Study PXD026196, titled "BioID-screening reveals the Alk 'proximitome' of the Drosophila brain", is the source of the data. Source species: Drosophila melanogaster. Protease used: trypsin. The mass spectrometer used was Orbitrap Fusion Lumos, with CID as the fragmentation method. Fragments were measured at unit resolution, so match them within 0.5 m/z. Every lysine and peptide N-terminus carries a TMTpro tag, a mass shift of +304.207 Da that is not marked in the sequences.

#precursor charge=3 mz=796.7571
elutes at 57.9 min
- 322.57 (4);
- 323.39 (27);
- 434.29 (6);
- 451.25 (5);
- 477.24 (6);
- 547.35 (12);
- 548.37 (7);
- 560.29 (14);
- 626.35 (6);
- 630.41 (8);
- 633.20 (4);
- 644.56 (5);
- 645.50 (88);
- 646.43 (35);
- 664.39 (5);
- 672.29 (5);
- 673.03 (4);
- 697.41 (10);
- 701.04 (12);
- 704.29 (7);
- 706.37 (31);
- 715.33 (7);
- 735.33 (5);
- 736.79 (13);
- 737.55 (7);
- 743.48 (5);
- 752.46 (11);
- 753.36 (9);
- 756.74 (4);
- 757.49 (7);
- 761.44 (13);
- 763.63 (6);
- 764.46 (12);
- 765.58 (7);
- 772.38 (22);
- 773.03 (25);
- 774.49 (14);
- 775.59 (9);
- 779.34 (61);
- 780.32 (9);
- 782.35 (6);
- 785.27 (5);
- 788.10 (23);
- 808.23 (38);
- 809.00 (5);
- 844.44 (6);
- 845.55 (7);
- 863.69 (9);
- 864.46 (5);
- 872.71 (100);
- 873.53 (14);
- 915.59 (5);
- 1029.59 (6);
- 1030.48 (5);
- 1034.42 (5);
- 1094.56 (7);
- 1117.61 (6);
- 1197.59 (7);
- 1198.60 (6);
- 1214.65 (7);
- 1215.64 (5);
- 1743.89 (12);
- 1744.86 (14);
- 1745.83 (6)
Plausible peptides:
- ELPAEANGGAEEAAEPPK (prob. 99%)
Mods: only the fixed ones
Calculated mass: 2387.2466 Da
Precursor mass error: +1.2 ppm
Protein match: Recombination repair protein 1 (Rrp1, P27864)
Position in protein: 165-182
Precursor neutral mass: 2387.249 Da
Stretches of unproven order: G8-A10
Peak identities:
b15^2+ or y15^2+: 872.71
y3: 645.50
b14^2+: 808.23
y3 M+1: 646.43
y3^2+: 323.39
y13^2+: 773.03
b13^2+: 772.38
y15: 1744.86
y4: 774.49
b12^2+: 736.79
b2: 547.35
b15: 1743.89
b4-H2O: 697.41
b15-H2O^2+: 863.69
y4 M+1: 775.59
b4: 715.33
b10-NH3: 1197.59
b10: 1214.65
y5: 845.55
y4-NH3: 757.49
b3-H2O: 626.35
b1: 434.29
b10-NH3 M+1: 1198.60
b7: 1029.59
y15 M+1: 1745.83
b5: 844.44
b3: 644.56
y1: 451.25
b10 M+1: 1215.64
b6: 915.59
b7 M+1: 1030.48